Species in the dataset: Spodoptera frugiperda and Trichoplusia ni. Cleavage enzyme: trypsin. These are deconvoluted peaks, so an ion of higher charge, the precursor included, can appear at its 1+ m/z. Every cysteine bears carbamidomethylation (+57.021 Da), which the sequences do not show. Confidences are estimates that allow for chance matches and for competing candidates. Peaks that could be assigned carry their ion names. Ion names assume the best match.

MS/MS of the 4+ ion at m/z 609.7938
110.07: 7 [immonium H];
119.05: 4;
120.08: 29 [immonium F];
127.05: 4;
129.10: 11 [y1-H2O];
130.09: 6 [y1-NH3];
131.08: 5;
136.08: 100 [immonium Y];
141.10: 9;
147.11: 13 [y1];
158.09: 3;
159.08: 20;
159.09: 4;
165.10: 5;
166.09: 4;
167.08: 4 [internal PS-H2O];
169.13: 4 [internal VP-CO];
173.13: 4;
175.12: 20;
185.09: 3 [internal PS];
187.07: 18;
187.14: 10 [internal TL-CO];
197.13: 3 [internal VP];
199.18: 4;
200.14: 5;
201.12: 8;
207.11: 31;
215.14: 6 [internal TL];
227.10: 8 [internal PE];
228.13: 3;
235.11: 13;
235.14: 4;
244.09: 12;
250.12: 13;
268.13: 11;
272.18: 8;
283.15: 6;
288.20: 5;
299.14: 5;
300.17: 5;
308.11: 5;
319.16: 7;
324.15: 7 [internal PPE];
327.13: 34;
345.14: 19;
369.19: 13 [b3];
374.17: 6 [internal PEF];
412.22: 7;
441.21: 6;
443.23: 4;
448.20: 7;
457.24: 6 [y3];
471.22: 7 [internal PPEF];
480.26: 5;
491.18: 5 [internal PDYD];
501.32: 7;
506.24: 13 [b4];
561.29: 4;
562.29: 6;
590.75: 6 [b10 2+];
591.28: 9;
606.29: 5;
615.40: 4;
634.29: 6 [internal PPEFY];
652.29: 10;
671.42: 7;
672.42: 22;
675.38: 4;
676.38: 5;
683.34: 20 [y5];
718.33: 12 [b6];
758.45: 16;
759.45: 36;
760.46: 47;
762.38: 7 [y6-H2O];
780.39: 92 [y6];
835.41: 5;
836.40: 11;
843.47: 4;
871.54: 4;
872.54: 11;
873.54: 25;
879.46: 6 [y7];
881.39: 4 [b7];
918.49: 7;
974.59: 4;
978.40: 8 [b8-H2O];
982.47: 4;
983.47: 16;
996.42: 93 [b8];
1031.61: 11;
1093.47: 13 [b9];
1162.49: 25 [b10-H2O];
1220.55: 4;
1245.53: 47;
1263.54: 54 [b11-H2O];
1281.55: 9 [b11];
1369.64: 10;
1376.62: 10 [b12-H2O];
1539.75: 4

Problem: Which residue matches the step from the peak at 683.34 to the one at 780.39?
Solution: A residue mass of 97.05, that of proline (P), matches the observed gap of 97.05.

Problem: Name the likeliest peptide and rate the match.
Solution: RPDHPDYDPSTLYVPPEFYK
P(correct): 0.99

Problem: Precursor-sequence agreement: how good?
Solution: From the calculated m/z, 609.7931, an error of +1.1 ppm follows.